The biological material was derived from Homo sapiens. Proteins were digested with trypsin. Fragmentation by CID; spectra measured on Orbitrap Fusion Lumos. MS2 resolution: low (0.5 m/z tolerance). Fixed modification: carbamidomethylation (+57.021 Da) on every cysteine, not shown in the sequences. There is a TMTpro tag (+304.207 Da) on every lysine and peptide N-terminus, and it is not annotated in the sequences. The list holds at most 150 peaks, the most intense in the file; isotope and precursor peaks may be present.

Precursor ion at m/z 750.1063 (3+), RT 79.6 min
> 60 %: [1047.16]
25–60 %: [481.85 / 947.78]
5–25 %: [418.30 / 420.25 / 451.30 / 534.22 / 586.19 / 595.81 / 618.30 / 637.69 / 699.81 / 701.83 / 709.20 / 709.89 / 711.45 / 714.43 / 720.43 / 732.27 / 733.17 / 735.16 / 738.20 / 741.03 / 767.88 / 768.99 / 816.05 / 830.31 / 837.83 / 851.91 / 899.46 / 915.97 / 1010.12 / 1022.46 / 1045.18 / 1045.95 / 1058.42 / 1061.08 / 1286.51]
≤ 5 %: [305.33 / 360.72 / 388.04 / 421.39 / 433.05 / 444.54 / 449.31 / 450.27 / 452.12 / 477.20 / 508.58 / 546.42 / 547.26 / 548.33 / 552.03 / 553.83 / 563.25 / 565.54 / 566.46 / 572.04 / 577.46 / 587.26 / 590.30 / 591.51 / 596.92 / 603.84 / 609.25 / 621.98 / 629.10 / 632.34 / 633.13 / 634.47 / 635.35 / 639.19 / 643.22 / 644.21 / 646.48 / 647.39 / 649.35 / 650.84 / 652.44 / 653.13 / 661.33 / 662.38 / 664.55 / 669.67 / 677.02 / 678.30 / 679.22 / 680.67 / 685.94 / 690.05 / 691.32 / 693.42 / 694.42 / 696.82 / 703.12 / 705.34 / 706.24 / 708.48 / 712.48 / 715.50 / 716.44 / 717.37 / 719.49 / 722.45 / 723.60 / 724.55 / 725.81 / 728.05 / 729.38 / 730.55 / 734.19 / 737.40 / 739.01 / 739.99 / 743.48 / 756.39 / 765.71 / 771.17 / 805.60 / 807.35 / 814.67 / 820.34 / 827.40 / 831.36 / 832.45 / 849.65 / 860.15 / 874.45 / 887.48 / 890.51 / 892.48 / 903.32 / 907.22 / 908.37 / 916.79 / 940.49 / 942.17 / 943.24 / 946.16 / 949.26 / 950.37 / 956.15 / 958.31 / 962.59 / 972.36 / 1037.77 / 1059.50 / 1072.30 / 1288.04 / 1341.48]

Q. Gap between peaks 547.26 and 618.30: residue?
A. The match is alanine (A): gap 71.04, residue mass 71.04.

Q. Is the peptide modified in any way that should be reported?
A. No reportable modification.

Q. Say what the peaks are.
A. 451.30 (y_1), 720.43 (y_3), 962.59 (y_5), 481.85 (y_5^2), 595.81 (y_7^2), 709.89 (y_9^2), 767.88 (y_10^2), 816.05 (y_11^2), 851.91 (y_12^2), 915.97 (y_13^2), 418.30 (b_1), 547.26 (b_2), 618.30 (b_3), 830.31 (b_5), 1058.42 (b_7), 586.19 (b_8^2), 452.12 (y_1 isotope), 831.36 (b_5 isotope), 1059.50 (b_7 isotope)

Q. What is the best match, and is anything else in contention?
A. LEAPDIDLDLELRK
Est. probability: 0.99